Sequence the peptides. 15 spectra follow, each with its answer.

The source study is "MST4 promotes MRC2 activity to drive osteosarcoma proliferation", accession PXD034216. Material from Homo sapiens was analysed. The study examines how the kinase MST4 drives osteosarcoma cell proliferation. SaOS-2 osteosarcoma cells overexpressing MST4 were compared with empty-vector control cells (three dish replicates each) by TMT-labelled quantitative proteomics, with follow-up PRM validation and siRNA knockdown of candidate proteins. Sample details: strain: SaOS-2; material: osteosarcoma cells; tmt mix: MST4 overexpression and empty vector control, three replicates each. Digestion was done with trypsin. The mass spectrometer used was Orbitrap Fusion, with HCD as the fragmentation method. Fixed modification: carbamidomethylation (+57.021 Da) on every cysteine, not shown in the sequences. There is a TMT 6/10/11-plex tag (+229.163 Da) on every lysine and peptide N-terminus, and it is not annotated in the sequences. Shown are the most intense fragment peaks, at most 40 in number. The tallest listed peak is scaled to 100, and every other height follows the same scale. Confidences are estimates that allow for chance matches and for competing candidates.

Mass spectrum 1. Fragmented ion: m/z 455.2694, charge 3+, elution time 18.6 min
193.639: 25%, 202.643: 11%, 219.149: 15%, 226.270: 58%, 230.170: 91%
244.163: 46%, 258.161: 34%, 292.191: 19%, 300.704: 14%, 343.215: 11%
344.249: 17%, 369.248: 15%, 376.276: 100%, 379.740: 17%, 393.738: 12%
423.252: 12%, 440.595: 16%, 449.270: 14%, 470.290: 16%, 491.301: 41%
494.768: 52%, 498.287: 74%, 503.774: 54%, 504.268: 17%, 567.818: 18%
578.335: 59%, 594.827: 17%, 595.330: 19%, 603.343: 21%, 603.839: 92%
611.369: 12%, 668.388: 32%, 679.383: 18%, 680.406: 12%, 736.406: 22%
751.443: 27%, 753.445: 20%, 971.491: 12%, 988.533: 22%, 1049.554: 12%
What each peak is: {"y1": 376.276, "y2": 491.301, "y3": 578.335, "y4": 679.383, "y5": 736.406, "b1(2+)": 193.639, "b2(2+)": 258.161, "b4(2+)": 343.215, "b5(2+)": 393.738, "b7": 988.533, "b7(2+)": 494.768, "b2-NH3": 498.287, "b3-NH3": 611.369, "b4-NH3": 668.388, "precursor-H2O(3+)": 449.270, "intact tag": 230.170}
Proposed sequence: REIGTSDK (confidence 99%)

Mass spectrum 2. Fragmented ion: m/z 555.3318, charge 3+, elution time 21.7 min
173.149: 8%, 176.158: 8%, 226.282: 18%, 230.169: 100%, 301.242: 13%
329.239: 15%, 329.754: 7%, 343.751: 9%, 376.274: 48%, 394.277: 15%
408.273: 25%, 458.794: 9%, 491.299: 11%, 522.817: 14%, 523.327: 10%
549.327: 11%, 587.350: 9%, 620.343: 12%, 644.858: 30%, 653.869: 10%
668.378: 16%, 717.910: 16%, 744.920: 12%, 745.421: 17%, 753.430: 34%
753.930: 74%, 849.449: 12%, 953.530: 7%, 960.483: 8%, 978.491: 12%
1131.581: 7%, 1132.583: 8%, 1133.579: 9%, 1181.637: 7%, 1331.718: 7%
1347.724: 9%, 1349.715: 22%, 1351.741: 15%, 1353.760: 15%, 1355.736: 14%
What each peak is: {"y1": 376.274, "y2": 491.299, "y3": 620.343, "y5": 849.449, "y6": 978.491, "y7(2+)": 668.378, "b1": 329.239, "b2(2+)": 343.751, "b3(2+)": 408.273, "b4(2+)": 458.794, "b6(2+)": 587.350, "b7(2+)": 644.858, "y6-H2O": 960.483, "a1": 301.242, "precursor-H2O(3+)": 549.327, "intact tag": 230.169}
Proposed sequence: VKETQEDK (confidence 99%)

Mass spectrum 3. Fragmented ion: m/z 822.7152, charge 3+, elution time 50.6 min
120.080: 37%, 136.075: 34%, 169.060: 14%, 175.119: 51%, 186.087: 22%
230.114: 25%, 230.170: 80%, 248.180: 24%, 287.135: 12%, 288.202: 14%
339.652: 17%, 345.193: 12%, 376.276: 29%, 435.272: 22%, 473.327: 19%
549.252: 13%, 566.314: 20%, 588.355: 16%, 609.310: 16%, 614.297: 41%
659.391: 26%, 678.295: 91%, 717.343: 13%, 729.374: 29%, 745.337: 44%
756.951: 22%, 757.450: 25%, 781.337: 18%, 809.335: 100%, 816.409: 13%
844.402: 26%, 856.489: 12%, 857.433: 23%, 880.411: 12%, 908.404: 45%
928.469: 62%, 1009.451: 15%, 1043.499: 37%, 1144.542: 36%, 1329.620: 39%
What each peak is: {"y1": 175.119, "y2": 288.202, "y3": 435.272, "y4": 566.314, "y5": 729.374, "y6": 857.433, "y7": 928.469, "y8": 1043.499, "y9": 1144.542, "y11": 1329.620, "b1": 345.193, "b3": 549.252, "b4": 678.295, "b5": 809.335, "b6": 908.404, "b7": 1009.451, "b4-CH4SO": 614.297, "b5-CH4SO": 745.337, "b6-CH4SO": 844.402, "a5": 781.337, "a6": 880.411, "int(QG)": 186.087, "int(TQ)": 230.114, "int(TQG)": 287.135, "imm(F)": 120.080, "imm(Y)": 136.075, "intact tag": 230.170}
Proposed sequence: DM[Oxidation]GEMVTQGQTDAQYMFLR (confidence 99%)

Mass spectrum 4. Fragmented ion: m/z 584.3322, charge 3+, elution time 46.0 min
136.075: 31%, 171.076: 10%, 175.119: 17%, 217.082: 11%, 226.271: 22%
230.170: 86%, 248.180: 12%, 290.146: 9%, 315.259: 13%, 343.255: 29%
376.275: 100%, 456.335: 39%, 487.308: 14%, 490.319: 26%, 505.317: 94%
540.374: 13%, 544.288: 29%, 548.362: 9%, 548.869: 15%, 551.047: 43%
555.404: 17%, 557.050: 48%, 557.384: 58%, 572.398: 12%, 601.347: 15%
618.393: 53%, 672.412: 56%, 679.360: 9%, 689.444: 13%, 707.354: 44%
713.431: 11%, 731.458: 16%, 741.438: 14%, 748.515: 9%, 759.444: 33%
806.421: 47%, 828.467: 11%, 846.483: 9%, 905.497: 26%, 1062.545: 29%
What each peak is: {"y1": 376.275, "y2": 505.317, "y3": 618.393, "y4": 689.444, "y6": 905.497, "b1": 343.255, "b2": 456.335, "b3": 557.384, "b4": 672.412, "b5": 759.444, "b6": 846.483, "b8": 1062.545, "y2-H2O": 487.308, "b5-H2O": 741.438, "b6-H2O": 828.467, "a1": 315.259, "int(TD)": 217.082, "intact tag": 230.170}
Proposed sequence: LLTDSSTDALEK (confidence 99%)

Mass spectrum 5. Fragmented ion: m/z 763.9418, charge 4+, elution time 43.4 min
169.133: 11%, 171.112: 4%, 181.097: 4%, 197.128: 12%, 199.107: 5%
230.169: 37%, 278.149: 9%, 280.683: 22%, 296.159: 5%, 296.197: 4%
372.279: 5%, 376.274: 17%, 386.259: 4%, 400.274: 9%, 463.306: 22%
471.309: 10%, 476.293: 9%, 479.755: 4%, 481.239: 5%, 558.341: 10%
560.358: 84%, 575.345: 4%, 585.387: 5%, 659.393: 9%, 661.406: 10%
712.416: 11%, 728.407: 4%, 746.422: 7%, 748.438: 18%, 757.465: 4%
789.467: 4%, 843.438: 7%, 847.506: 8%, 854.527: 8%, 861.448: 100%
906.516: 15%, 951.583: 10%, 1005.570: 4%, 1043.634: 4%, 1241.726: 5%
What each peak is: {"y1": 376.274, "y2": 463.306, "y3": 560.358, "y3(2+)": 280.683, "y4": 661.406, "y5": 748.438, "y6": 847.506, "y8": 1043.634, "y10": 1241.726, "b2": 400.274, "b3": 471.309, "b4": 558.341, "b5": 659.393, "b6": 746.422, "b7": 861.448, "b14(2+)": 906.516, "b16(2+)": 1005.570, "b6-H2O": 728.407, "b7-H2O": 843.438, "a2": 372.279, "int(PV-CO)": 169.133, "int(PT-CO)": 171.112, "int(PT-H2O)": 181.097, "int(PV)": 197.128, "int(PT)": 199.107, "int(PPT-H2O)": 278.149, "int(PPT)": 296.159, "int(PVV)": 296.197, "int(PPTAN)": 481.239, "int(NIK)": 585.387, "int(PTANIK)": 854.527, "intact tag": 230.169}
Proposed sequence: GIASTSDPPTANIKPTPVVSTPSK (confidence 99%)

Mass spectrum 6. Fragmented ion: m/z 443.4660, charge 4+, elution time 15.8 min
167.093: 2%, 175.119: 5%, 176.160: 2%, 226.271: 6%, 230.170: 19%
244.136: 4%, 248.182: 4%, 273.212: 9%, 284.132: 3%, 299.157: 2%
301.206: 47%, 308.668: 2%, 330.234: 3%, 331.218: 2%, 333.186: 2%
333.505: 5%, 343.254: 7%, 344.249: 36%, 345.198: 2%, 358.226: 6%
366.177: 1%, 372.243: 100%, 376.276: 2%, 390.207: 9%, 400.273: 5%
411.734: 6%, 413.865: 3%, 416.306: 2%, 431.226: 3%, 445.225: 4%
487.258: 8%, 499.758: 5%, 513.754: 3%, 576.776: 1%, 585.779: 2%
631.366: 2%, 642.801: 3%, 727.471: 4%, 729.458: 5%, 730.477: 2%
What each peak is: {"y1": 175.119, "y3": 333.186, "y4": 390.207, "y5": 487.258, "y5(2+)": 244.136, "b1": 345.198, "b3(2+)": 308.668, "b5(2+)": 445.225, "b6(2+)": 513.754, "b8(2+)": 585.779, "b9(2+)": 642.801, "b8-H2O(2+)": 576.776, "intact tag": 230.170}
Proposed sequence: DRDWSHSGNPGASR (confidence 90%)

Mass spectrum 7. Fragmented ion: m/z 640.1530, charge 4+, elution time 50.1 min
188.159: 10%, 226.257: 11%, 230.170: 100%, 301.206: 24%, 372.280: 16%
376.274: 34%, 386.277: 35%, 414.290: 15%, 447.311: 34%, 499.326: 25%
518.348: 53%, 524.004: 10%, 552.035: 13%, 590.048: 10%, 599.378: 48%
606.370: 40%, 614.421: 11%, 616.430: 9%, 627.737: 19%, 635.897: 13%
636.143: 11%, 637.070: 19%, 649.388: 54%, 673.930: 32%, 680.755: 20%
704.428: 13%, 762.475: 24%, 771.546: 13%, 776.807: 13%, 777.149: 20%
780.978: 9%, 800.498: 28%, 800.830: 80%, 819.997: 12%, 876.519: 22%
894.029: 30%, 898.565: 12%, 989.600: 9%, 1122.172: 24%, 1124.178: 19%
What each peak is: {"y1": 376.274, "y2": 447.311, "y3": 518.348, "y4": 649.388, "y5": 762.475, "y6": 876.519, "y7": 989.600, "y8(2+)": 673.930, "y10(2+)": 780.978, "y12(2+)": 894.029, "b1": 301.206, "b2": 414.290, "b3": 771.546, "b3(2+)": 386.277, "b5(2+)": 499.326, "b7(2+)": 606.370, "b10(2+)": 898.565, "b10(3+)": 599.378, "b11(3+)": 637.070, "b12(3+)": 680.755, "b13(3+)": 704.428, "precursor-NH3(4+)": 635.897, "intact tag": 230.170, "precursor-NH3(4+) isotope": 636.143}
Proposed sequence: ALKPEVDKLNIMAAK (confidence 99%)

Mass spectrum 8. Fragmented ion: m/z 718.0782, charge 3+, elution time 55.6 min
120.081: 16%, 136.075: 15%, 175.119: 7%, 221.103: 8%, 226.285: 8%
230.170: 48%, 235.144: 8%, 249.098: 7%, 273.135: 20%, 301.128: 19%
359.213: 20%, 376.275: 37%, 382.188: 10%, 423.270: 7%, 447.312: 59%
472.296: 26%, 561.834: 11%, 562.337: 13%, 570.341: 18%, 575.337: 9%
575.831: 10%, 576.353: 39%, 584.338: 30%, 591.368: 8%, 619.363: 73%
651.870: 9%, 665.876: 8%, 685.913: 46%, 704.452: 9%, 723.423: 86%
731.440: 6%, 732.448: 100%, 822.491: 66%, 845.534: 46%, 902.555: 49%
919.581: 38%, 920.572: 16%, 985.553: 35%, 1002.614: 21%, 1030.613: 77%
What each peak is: {"y1": 376.275, "y2": 447.312, "y3": 576.353, "y4": 723.423, "y5": 822.491, "y6": 985.553, "b1": 359.213, "b2": 472.296, "b3": 619.363, "b4": 732.448, "b5": 845.534, "b6": 902.555, "b7": 1030.613, "b8(2+)": 584.338, "b9(2+)": 665.876, "b8-H2O(2+)": 575.337, "b8-NH3(2+)": 575.831, "a3": 591.368, "a4": 704.452, "a7": 1002.614, "int(HY-CO)": 273.135, "int(HY)": 301.128, "imm(F)": 120.081, "imm(Y)": 136.075, "intact tag": 230.170}
Proposed sequence: ELFLLGQHYVFEAK (confidence 99%)

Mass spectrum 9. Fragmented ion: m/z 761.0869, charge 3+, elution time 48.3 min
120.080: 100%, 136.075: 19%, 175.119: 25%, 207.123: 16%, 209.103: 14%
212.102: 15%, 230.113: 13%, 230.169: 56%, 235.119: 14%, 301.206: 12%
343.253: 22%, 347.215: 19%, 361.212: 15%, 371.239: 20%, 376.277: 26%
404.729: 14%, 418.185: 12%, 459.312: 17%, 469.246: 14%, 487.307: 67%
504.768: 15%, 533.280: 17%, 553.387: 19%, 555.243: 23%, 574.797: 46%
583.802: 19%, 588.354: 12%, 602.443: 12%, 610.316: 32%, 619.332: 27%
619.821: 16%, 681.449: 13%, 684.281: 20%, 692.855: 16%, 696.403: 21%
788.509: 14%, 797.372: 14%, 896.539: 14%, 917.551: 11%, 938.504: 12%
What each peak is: {"y1": 175.119, "y3": 371.239, "y6": 696.403, "y8": 938.504, "b1": 343.253, "b3": 553.387, "b4": 681.449, "b6": 896.539, "imm(Y)": 136.075, "intact tag": 230.169}
Proposed sequence: LPLQSQVGQYNQPEVPVR (confidence 90%)

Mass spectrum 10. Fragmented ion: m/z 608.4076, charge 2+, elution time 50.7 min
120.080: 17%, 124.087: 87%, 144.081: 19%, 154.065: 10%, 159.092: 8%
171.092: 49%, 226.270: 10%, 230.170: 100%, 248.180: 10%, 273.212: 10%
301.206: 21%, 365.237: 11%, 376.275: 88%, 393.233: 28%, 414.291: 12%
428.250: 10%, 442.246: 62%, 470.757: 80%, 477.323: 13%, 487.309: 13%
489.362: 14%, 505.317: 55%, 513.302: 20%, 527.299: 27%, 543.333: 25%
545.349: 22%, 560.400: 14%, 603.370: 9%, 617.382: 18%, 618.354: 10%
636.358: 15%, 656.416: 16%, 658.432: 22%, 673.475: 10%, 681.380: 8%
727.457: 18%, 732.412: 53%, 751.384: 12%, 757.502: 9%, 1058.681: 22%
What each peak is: {"y1": 376.275, "y2": 489.362, "y3": 560.400, "y4": 673.475, "b1": 301.206, "b2": 414.291, "b3": 543.333, "b4": 656.416, "b5": 727.457, "a1": 273.212, "intact tag": 230.170}
Proposed sequence: ALELALK (confidence 99%)

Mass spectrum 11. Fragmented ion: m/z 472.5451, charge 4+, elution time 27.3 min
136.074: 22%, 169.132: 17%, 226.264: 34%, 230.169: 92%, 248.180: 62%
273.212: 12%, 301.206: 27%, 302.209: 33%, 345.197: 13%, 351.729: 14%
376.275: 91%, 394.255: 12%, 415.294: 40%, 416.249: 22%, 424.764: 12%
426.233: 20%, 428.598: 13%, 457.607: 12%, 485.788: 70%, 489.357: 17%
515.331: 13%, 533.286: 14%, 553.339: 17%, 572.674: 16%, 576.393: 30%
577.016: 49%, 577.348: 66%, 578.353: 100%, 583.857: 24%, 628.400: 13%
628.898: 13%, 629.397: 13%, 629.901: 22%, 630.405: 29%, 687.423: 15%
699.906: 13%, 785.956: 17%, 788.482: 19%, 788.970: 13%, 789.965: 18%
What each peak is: {"y1": 376.275, "y2": 489.357, "y3": 576.393, "b1": 345.197, "b2(2+)": 351.729, "b3(2+)": 416.249, "b8(2+)": 699.906, "y4-NH3": 687.423, "b4-NH3(2+)": 485.788, "intact tag": 230.169}
Proposed sequence: DKERPVQSLK (confidence 99%)

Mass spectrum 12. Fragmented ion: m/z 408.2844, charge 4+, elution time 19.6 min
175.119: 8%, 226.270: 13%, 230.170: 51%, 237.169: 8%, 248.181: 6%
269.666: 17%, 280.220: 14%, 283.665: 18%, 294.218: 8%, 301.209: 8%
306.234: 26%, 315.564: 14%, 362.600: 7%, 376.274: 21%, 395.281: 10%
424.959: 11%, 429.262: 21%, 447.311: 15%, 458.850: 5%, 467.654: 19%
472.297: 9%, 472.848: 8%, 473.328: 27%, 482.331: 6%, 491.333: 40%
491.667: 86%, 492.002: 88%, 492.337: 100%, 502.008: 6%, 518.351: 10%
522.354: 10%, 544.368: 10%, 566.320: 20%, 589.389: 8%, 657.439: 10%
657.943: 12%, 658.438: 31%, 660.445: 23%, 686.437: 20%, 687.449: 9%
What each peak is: {"y1": 376.274, "y2": 447.311, "y3": 518.351, "y4": 589.389, "y5": 686.437, "y6(2+)": 522.354, "b1(2+)": 294.218, "b2(2+)": 472.848, "b2(3+)": 315.564, "b5(3+)": 395.281, "intact tag": 230.170}
Proposed sequence: KKPAAAK (confidence 90%)

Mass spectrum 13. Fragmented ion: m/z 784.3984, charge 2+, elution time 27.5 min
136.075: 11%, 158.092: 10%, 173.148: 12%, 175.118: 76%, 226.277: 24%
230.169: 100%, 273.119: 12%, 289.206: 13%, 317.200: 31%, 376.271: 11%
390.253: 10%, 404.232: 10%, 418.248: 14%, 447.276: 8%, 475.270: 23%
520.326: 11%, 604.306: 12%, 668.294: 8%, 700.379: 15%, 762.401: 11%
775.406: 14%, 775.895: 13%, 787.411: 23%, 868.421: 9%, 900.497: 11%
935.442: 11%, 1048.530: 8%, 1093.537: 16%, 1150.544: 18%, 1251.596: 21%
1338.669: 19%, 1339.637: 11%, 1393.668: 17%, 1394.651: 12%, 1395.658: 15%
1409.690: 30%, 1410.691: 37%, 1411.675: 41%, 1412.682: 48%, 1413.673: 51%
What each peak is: {"y1": 175.118, "y6": 668.294, "y8": 868.421, "y11": 1093.537, "y12": 1150.544, "y13": 1251.596, "b1": 317.200, "b2": 418.248, "b3": 475.270, "b6": 700.379, "b7": 787.411, "b8": 900.497, "b13": 1393.668, "y1-NH3": 158.092, "y2-NH3": 273.119, "a1": 289.206, "a2": 390.253, "a3": 447.276, "imm(Y)": 136.075, "intact tag": 230.169}
Proposed sequence: STGPGASLGTGYDR (confidence 99%)

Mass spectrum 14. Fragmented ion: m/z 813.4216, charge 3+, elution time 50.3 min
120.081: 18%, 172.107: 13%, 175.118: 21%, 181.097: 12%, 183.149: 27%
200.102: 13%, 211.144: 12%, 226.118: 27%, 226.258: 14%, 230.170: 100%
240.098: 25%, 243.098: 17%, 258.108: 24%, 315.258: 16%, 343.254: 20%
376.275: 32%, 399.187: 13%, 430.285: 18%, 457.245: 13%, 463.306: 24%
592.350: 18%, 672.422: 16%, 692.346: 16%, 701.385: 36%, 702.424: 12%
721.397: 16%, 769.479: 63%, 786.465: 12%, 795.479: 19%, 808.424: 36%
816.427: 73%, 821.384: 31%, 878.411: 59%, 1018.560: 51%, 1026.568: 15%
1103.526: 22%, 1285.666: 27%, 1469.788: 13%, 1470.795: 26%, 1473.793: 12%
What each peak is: {"y1": 376.275, "y2": 463.306, "y3": 592.350, "y4": 721.397, "y5": 808.424, "y7": 1018.560, "b2": 430.285, "b4": 692.346, "b5": 821.384, "b6": 878.411, "b8": 1103.526, "b10-CH4SO": 1285.666, "imm(F)": 120.081, "intact tag": 230.170}
Proposed sequence: TVM[Oxidation]DEGPQVFAPLSEESK (confidence 99%)

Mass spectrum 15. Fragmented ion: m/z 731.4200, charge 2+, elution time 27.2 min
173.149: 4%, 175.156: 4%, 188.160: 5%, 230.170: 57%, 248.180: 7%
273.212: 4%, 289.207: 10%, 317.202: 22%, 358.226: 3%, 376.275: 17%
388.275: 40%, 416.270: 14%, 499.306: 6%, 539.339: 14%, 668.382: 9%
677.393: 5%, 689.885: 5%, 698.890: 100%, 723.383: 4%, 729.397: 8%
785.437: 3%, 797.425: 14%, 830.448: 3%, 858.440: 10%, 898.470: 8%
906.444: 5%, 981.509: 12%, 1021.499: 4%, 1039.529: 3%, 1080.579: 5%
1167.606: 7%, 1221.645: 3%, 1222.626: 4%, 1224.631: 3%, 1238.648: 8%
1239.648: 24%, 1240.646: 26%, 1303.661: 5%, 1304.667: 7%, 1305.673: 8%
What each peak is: {"y1": 376.275, "y4": 677.393, "b1": 358.226, "b5": 785.437, "intact tag": 230.170}
Proposed sequence: QANLEATEK (confidence 90%)